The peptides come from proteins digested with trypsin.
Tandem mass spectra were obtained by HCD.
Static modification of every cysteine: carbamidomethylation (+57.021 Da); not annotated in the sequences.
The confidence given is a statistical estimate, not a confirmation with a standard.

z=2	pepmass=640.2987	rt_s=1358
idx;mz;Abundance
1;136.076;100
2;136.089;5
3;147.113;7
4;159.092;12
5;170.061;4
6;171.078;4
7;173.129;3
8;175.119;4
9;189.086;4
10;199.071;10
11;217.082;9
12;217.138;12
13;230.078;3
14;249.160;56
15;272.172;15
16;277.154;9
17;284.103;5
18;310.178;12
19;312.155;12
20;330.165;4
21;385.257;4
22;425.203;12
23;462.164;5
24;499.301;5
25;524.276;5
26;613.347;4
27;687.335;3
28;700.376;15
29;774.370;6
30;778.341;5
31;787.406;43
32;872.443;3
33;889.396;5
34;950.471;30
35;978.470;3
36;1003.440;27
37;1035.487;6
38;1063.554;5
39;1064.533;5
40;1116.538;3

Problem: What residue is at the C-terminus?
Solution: K, lysine.

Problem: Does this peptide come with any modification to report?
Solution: Modifications to report: none.

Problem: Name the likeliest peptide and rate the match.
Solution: YINDSYVDYK, 99%

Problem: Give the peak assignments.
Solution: 136.076 -> immonium Y, 249.160 -> a_2, 1003.440 -> y_8, 425.203 -> y_3, 310.178 -> y_2, 277.154 -> b_2, 147.113 -> y_1, 774.370 -> y_6, 524.276 -> y_4, 889.396 -> y_7, 687.335 -> y_5, 230.078 -> internal ND, 1116.538 -> y_9